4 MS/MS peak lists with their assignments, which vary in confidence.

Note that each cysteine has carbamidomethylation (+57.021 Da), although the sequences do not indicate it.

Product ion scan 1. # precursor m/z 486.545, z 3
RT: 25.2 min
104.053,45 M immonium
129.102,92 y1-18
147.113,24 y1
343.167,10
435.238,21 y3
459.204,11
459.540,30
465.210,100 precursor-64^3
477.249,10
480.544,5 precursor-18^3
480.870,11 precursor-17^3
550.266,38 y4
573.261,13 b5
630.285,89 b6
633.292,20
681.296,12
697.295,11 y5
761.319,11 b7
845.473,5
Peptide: ERTGEGMM(ox)DCKK (moderate); ERTGEGM(ox)MDCKK (very low)
Same sequence; the site is what is uncertain.
Organism: Pseudomonas putida

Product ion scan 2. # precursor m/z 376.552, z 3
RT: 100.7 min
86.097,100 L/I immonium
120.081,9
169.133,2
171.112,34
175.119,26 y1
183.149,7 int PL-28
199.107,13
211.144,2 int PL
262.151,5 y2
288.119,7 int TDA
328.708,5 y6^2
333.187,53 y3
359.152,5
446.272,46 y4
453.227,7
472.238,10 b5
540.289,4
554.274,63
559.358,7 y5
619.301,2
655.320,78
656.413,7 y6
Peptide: LTDAAPLIASR (very high)
Organism: Pseudomonas putida

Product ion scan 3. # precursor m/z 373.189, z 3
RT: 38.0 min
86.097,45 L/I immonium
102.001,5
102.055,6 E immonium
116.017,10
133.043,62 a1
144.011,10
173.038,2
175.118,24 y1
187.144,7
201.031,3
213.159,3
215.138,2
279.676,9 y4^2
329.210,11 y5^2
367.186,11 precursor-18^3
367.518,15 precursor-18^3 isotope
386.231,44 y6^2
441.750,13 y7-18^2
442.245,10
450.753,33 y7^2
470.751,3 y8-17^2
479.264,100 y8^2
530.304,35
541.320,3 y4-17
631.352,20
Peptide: CGENVNIRR (very high)
Organism: Pseudomonas putida

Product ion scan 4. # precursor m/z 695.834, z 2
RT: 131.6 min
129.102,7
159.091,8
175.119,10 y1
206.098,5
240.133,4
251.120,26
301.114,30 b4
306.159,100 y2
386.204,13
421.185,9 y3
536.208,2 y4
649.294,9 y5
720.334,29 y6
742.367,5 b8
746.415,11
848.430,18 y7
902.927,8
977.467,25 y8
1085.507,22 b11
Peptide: AGGDIEKAIDDMR (very high)
Organism: Pseudomonas putida

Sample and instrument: The material is from Pseudomonas putida KT2440. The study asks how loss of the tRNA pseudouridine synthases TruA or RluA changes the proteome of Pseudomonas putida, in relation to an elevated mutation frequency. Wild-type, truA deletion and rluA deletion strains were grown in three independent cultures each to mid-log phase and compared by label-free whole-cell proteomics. Proteins were proteolysed with trypsin. Acquisition instrument: LTQ Orbitrap XL.